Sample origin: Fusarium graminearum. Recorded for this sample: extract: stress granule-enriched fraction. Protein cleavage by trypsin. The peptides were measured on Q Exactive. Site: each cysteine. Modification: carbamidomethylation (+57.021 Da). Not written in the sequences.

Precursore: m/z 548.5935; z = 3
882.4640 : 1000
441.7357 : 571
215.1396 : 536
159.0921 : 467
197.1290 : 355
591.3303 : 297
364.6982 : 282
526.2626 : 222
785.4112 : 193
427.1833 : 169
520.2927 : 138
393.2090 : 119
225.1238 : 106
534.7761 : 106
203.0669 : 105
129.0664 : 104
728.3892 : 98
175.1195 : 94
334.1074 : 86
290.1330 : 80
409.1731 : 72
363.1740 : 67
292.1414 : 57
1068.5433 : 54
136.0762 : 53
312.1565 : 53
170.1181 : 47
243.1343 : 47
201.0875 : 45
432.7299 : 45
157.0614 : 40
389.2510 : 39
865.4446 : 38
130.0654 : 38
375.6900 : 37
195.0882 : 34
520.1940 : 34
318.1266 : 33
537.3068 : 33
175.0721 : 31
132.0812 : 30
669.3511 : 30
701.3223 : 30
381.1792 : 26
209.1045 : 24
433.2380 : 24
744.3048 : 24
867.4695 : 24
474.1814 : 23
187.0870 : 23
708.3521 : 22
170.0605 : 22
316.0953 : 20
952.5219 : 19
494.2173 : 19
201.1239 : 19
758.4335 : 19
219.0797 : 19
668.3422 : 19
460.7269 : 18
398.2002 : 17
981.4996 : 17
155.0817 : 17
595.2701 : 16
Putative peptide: EISDMWPGHAMTLR (confident)
Elemental formula: C71H110N20O21S2
Matched intensity: 80%
Bonds covered: 9 of 13
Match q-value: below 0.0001
Measured neutral mass: 1642.759 Da
What each peak is: 175.1195 y1, 389.2510 y3, 520.2927 y4, 591.3303 y5, 728.3892 y6, 364.6982 y6^2+, 785.4112 y7, 393.2090 y7^2+, 882.4640 y8, 441.7357 y8^2+, 1068.5433 y9, 534.7761 y9^2+, 701.3223 y12^2+, 243.1343 b2, 865.4446 y8-17, 432.7299 y8-18^2+, 526.2626 y9-17^2+, 225.1238 b2-18, 312.1565 b3-18, 427.1833 b4-18, 744.3048 b6-18, 215.1396 a2, 155.0817 internal PG, 175.0721 internal SD-28, 195.0882 internal GH, 201.1239 internal IS, 203.0669 internal SD, 209.1045 internal HA, 290.1330 internal MW-28, 292.1414 internal PGH, 316.0953 internal SDM-18, 318.1266 internal MW, 334.1074 internal SDM, 494.2173 internal PGHAM, 595.2701 internal PGHAMT, 159.0921 Imm-W